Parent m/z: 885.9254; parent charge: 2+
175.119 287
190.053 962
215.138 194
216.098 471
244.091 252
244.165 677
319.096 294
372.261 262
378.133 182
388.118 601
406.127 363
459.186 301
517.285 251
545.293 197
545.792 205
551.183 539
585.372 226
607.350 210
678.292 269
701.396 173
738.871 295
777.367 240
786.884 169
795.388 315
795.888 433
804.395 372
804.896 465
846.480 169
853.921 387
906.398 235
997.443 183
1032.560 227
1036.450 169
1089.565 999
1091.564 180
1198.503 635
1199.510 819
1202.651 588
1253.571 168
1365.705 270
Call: [Acetyl]-M[Oxidation]ESYLNENFGGVKPK
Confidence in the match: 99%
Competing matches: none close
Theoretical neutral mass: 1769.8294 Da; Precursor mass error: +3.8 ppm; Intensity explained: 54%; Cleavages seen: 9 of 14; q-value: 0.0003; Neutral mass: 1769.836 Da; Stretches of unproven order: N6-E7, N8-F9, G10-V12, P14-K15
Matched peaks:
190.053	b(1)
216.098	internal NE-CO
244.091	internal NE
244.165	y(2)
319.096	b(2)
372.261	y(3)
378.133	a(3)
388.118	b(3)-H2O
406.127	b(3)
545.293	y(10)^2+
545.792	y(10)^2+ isotope
551.183	b(4)-H2O
585.372	y(6)
846.480	y(8)
853.921	precursor-CH4SO^2+
1089.565	y(10)
1202.651	y(11)
1365.705	y(12)

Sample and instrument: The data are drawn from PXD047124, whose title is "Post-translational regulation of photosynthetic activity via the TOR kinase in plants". Sample species: Nicotiana benthamiana. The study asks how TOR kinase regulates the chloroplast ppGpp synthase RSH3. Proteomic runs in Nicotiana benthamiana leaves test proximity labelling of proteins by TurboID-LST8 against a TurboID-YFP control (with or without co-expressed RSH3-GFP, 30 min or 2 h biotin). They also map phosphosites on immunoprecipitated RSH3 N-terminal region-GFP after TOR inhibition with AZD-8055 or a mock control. Sample details: material: leaf; treatment: biotin labelling; time: 2 h; extract: streptavidin enrichment of biotinylated proteins. Digest: trypsin. Acquisition: HCD on Q Exactive.